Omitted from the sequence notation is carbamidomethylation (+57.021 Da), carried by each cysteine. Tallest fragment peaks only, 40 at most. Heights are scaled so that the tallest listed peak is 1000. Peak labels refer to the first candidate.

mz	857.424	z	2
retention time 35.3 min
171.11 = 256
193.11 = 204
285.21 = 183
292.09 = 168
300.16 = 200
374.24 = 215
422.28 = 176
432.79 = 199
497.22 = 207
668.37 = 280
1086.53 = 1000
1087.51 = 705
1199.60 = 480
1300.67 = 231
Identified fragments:
374.24: y3 +NIK
668.37: y5 +FF
1086.53: y9
1199.60: y10 +I
1300.67: y11 +T
171.11: b2 +GI
300.16: b3 +E
What it could be:
1. GIENTISSDEFFNIK (99%)
Modified residues: none | Matched intensity: 59% | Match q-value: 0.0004 | Order not shown by the fragments: G1-I2, S7-E10, N13-K15

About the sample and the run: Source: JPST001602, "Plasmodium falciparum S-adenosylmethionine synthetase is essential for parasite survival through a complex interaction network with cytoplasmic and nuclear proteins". Sample details: organism: Plasmodium falciparum; strain: NF54; extract: streptavidin pull-down of biotinylated proteins; method: nanoLC-MS/MS Orbitrap Exploris 480 DDA positive mode. The proteins had been digested by trypsin. Fragmentation used: HCD.